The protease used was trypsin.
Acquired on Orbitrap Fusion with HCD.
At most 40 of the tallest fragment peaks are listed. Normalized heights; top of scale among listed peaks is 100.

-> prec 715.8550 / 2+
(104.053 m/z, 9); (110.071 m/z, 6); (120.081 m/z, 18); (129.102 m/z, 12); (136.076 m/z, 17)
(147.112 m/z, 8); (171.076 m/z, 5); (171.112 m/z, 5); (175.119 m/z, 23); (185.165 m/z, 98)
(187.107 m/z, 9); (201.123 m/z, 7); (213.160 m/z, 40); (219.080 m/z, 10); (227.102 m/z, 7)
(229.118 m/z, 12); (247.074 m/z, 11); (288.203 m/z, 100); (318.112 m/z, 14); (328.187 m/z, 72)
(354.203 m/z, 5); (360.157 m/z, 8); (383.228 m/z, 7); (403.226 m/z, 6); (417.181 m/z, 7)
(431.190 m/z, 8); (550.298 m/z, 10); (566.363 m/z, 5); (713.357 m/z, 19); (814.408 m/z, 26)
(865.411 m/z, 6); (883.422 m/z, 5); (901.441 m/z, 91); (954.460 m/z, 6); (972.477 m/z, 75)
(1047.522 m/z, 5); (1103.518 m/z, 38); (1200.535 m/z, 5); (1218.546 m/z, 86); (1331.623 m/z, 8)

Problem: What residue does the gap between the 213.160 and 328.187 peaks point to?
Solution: Measured gap 115.027 versus residue mass 115.027: a match to aspartate (D).

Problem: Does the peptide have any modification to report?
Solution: No modification to report.

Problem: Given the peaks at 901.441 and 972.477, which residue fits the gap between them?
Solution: With a residue mass of 71.037, alanine (A) matches the gap of 71.036.

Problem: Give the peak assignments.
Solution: y(1)+ +R (175.119), y(2)+ +I (288.203), y(3)+ +D (403.226), y(4)+ +F (550.298), y(5)+ +Y (713.357), y(6)+ +T (814.408), y(7)+ +S (901.441), y(8)+ +A (972.477), y(9)+ +M (1103.518), y(10)+ +D (1218.546), y(11)+ +L (1331.623), b(2)+ +VL (213.160), b(3)+ +D (328.187), y(7)-H2O+ (883.422), y(8)-H2O+ (954.460), y(10)-H2O+ (1200.535), a(2)+ (185.165), internal-LD-CO (201.123), internal-DM-CO (219.080), internal-LD (229.118), internal-DM (247.074), internal-DMA (318.112), internal-LDM (360.157), immonium M (104.053), immonium F (120.081), immonium Y (136.076)

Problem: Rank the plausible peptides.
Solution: VLDMASTYFDIR (almost certain, 99%)

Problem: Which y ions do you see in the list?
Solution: y1, y2, y3, y4, y5, y6, y7, y8, y9, y10 and y11.

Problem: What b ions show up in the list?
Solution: b2 and b3.

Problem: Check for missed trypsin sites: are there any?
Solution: None were missed.

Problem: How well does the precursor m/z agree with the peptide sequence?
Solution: That is an error of +3.0 ppm, since the calculated m/z is 715.8529.